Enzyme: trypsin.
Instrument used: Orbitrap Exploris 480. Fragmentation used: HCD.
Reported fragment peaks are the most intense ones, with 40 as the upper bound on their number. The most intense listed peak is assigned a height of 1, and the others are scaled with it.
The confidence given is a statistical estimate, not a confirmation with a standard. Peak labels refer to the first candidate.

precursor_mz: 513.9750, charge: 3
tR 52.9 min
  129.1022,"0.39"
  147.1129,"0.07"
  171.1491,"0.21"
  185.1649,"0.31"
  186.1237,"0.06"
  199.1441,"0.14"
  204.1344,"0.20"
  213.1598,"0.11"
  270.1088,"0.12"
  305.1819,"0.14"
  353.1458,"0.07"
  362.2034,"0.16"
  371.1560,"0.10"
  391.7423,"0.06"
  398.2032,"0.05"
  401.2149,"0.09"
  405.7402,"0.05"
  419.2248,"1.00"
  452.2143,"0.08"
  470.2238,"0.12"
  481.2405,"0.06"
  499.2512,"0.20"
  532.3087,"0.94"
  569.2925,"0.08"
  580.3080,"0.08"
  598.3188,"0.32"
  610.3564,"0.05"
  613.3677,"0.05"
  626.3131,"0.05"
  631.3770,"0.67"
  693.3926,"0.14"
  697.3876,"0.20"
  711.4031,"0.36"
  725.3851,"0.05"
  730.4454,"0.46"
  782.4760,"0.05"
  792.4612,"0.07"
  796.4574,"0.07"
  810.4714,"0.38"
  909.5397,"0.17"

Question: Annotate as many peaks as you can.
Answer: 147.1129 [y1] | 204.1344 [y2] | 305.1819 [y3] | 362.2034 [y4] | 419.2248 [y5] | 532.3087 [y6] | 631.3770 [y7] | 730.4454 [y8] | 213.1598 [b2] | 610.3564 [b6] | 711.4031 [b7] | 810.4714 [b8] | 405.7402 [b8++] | 909.5397 [b9] | 129.1022 [y1-H2O] | 186.1237 [y2-H2O] | 401.2149 [y5-H2O] | 613.3677 [y7-H2O] | 693.3926 [b7-H2O] | 792.4612 [b8-H2O] | 185.1649 [a2] | 782.4760 [a8] | 171.1491 [int. VV-CO] | 199.1441 [int. VV] | 270.1088 [int. PGD] | 371.1560 [int. PGDT] | 398.2032 [int. KPGD] | 470.2238 [int. PGDTV] | 569.2925 [int. PGDTVV]

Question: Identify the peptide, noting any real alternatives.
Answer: LVKPGDTVVVIGGTGK
P(correct): 0.99

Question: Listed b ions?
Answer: b2, b6, b7, b8 and b9.

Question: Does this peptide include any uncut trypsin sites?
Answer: No missed sites.

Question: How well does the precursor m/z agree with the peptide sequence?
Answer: The m/z calculates to 513.9750, so the error is 0.0 ppm.

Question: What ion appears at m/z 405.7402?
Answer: The ion b8++ accounts for m/z 405.7402: the first 8 residues (LVKPGDTV), charge 2+.